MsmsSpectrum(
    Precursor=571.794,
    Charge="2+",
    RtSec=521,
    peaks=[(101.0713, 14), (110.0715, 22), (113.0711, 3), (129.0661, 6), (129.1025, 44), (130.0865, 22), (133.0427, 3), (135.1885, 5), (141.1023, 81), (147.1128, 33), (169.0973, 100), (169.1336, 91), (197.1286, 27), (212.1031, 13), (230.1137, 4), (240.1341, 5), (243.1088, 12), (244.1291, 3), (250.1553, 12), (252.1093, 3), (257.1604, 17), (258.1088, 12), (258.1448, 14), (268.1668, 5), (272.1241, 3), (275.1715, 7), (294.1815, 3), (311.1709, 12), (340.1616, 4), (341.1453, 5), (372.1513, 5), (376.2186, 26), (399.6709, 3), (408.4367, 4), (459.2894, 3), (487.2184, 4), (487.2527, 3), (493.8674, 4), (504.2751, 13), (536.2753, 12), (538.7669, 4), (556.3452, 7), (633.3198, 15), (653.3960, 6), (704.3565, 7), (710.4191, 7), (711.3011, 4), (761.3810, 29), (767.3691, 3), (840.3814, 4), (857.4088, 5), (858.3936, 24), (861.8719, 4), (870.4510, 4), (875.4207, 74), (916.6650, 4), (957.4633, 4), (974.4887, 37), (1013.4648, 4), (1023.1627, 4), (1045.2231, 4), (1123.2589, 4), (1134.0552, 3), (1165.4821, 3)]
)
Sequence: APVNGAEQTQK
How sure: very strong
Modified residues: none | Molecular formula: C47H79N15O18 | Theoretical neutral mass: 1141.5728 Da | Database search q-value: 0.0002 | Protein: Tight junction protein 1 (Tjp1, P39447) | Position in protein: 1505-1515 | Taxon: Mus musculus | Precursor neutral mass: 1141.573 Da
Fragment assignments:
* 101.0713 = Imm-Q
* 129.0661 = int. GA
* 129.1025 = y1-18
* 130.0865 = y1-17
* 141.1023 = a2
* 147.1128 = y1
* 169.0973 = b2
* 169.1336 = int. PV-28
* 197.1286 = int. PV
* 212.1031 = int. QT-18
* 230.1137 = int. QT
* 243.1088 = int. NGA
* 250.1553 = b3-18
* 257.1604 = y2-18
* 258.1088 = int. EQ
* 258.1448 = y2-17
* 268.1668 = b3
* 275.1715 = y2
* 311.1709 = int. PVN
* 372.1513 = int. NGAE
* 376.2186 = y3
* 487.2184 = int. EQTQ
* 487.2527 = y4-17
* 504.2751 = y4
* 536.2753 = y10^2
* 633.3198 = y5
* 704.3565 = y6
* 761.3810 = y7
* 767.3691 = b8
* 857.4088 = y8-18
* 858.3936 = y8-17
* 875.4207 = y8
* 957.4633 = y9-17
* 974.4887 = y9

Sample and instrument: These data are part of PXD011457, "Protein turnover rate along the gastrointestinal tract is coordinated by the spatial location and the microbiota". The sample material stems from Mus musculus. Epithelial cells were lysed in boiling SDS buffer, digested with LysC by FASP and fractionated by SAX into pH fractions. Mucus samples were prepared by FASP with guanidinium chloride. Analysis was by nanoLC-MS/MS on a Q Exactive. Sample details: fraction: SAX fraction pH 11. Fragmentation was carried out by HCD.